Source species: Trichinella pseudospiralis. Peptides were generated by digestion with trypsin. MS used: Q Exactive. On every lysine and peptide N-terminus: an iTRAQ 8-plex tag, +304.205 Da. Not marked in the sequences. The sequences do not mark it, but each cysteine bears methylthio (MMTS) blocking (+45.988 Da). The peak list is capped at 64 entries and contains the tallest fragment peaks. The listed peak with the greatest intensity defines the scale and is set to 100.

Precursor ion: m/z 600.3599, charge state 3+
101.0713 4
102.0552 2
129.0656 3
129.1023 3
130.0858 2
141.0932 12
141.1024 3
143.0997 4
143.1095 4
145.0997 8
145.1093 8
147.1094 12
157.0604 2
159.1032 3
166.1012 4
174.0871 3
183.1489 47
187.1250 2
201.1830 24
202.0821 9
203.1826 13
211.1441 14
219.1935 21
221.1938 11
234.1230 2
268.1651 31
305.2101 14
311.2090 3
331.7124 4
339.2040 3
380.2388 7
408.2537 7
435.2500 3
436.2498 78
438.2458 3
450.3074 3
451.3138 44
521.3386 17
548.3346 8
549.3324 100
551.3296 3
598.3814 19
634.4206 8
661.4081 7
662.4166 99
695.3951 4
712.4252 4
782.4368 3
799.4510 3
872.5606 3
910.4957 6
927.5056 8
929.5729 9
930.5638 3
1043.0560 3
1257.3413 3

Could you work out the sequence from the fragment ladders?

Neutral precursor mass: 1798.058 Da, from m/z 600.3599 at charge 3+.

y ions: C-terminus first, starting mass water plus a proton (19.018):
y1 451.3138: +432.2960 = K(+304.21)
y2 598.3814: +147.0676 = F
y3 712.4252: +114.0438 = N
y4 799.4510: +87.0258 = S
y? 927.5056: +128.0546 = a gap, perhaps Q, or A + G
Delta mass, final y ion to intact peptide (MH+): 871.56 = an unresolved gap

Start at 1.007 (a proton) and follow the b series from the N-terminus:
b1 436.2498: +435.2425 = M with the terminal +304.21
b2 549.3324: +113.0826 = L/I
b3 662.4166: +113.0842 = L/I
b? 929.5729: +267.1563 = an unresolved gap

From b 662.4166, y 927.5056 and the neutral mass: 210.15 = a gap, perhaps L/I + P
From b 929.5729, y 927.5056 and the neutral mass: 57.01 = G
From b 929.5729, y 799.4510 and the neutral mass: 71.05 = A

These singly charged ions give only part of the sequence: MLL{210.15}GASNFK. Leu and Ile weigh the same, so both are written L.

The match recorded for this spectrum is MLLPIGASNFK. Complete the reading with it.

PI weighs 210.137, for the gap of 210.15.
The whole peptide comes to 1798.064 Da, against 1798.058 measured.

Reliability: almost certain, 99%
Assignments:
451.3138	y1
598.3814	y2
712.4252	y3
799.4510	y4
927.5056	y6
436.2498	b1
549.3324	b2
662.4166	b3
929.5729	b6
695.3951	y3-NH3
408.2537	a1
521.3386	a2
634.4206	a3
101.0713	int(GA-CO)
129.0656	int(GA)
174.0871	int(SN-CO)
183.1489	int(LP-CO)
202.0821	int(SN)
211.1441	int(LP)
268.1651	int(PIG)
305.2101	tag ion